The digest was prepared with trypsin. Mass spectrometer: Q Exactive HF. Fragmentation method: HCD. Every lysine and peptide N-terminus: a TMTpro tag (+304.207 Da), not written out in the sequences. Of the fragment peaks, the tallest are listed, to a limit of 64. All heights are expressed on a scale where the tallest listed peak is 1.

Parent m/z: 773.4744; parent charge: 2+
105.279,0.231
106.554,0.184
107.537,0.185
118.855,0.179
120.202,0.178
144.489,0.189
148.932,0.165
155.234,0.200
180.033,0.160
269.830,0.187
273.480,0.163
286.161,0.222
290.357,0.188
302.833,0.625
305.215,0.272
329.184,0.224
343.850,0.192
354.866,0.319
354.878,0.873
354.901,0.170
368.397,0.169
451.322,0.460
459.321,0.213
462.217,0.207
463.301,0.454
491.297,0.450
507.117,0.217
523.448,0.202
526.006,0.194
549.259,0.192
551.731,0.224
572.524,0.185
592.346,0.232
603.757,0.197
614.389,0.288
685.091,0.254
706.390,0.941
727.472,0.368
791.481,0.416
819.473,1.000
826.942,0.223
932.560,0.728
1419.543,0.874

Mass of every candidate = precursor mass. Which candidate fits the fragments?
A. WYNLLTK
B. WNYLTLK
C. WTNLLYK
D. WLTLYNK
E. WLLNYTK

Choice C (WTNLLYK). The number of matched b and y ions is 2 for A, 2 for B, 8 for C, 2 for D and 2 for E.

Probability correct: 0.98
Fragment assignments: y1 at 451.322; y2 at 614.389; y3 at 727.472; b1 at 491.297; b2 at 592.346; b3 at 706.390; b4 at 819.473; b5 at 932.560; a1 at 463.301; a4 at 791.481; internal TNL at 329.184; whole tag at 305.215